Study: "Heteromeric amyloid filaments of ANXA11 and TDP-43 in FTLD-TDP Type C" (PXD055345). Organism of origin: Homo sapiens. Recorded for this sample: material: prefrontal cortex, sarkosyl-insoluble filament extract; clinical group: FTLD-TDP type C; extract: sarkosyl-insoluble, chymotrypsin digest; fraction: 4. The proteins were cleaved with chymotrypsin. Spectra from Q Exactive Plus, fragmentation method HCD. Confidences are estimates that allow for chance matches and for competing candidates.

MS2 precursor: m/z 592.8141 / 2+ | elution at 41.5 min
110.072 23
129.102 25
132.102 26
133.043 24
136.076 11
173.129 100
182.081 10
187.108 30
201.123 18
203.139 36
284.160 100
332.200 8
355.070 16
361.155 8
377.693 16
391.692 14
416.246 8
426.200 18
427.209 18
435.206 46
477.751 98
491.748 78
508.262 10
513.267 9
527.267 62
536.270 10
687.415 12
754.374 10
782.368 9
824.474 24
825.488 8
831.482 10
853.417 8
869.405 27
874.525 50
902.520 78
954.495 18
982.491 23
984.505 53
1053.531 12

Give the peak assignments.
y1 +L = 132.102, y2 +A = 203.139, y7 = 687.415, y8 +H = 824.474, y9 +C[+57.0215] = 984.505, b2 +SI = 201.123, b3 +C[+57.0215] = 361.155, b8 = 869.405, b8^2 = 435.206, b9 +I = 982.491, b9^2 = 491.748, b10 +A = 1053.531, b10^2 = 527.267, b8-18^2 = 426.200, a2 = 173.129, a9 = 954.495, imm(H) = 110.072, imm(C(cam)) = 133.043

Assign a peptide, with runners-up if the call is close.
1. SIC[+57.0215]HRGTGIAL - high

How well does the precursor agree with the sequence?
Theoretical m/z 592.8139; mass error +0.4 ppm.

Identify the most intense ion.
The ion a2 gives the peak at m/z 173.129; it corresponds to the first 2 residues (SI), charge 1+, minus CO.

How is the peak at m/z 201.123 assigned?
You are looking at b2 at m/z 201.123, which corresponds to the first 2 residues (SI), charge 1+.

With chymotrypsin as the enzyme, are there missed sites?
Zero.